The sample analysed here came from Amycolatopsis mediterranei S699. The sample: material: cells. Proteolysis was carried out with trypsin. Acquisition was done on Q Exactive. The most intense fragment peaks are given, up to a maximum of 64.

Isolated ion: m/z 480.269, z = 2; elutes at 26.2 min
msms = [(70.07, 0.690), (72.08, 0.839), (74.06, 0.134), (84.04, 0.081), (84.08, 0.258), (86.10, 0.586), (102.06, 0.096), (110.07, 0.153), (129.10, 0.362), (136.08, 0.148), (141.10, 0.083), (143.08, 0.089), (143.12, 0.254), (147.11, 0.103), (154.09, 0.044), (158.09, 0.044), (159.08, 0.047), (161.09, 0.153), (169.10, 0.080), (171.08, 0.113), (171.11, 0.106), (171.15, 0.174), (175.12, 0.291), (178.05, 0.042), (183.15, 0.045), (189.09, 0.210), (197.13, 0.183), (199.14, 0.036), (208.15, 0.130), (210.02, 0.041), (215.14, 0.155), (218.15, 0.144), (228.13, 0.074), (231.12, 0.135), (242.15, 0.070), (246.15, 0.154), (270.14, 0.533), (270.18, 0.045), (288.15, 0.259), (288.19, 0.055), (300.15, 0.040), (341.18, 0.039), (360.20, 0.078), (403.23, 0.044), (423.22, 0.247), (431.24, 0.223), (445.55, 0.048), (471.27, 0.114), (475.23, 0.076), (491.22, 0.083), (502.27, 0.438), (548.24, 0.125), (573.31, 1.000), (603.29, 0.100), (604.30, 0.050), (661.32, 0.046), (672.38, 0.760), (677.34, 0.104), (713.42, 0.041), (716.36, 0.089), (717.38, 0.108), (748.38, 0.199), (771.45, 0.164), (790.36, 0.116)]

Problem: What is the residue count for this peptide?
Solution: Length: 10 residues.

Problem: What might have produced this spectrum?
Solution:
- TSVVAAAANR | high

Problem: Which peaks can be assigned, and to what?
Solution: 175.12: y1; 360.20: y3; 431.24: y4; 502.27: y5; 573.31: y6; 672.38: y7; 771.45: y8; 189.09: b2; 288.15: b3; 158.09: y1-NH3; 171.08: b2-H2O; 270.14: b3-H2O; 74.06: a1; 161.09: a2; 143.08: int AA; 143.12: int VA-CO; 171.11: int VA; 171.15: int VV-CO; 199.14: int VV; 242.15: int VAA; 72.08: immonium V

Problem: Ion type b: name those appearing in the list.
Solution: b2 and b3.

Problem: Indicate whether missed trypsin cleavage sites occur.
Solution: No site was missed.

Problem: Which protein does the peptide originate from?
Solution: Prephenate dehydratase (RAM_00920, A0A9R0U5M2), residues 190 to 199.